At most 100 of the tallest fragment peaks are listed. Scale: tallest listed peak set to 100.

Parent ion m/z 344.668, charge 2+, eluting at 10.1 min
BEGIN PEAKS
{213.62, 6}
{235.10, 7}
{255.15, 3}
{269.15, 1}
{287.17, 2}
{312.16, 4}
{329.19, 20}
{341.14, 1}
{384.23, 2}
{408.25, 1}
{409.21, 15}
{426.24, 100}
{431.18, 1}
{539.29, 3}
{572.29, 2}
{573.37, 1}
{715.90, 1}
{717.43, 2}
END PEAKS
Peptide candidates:
  DFPPAAA: low, 40%
Precursor neutral mass: 687.321 Da
Labelled peaks:
329.19 y4+
426.24 y5+

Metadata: Material from Sus scrofa domesticus was analysed. Cleaved with trypsin. MS used: timsTOF HT.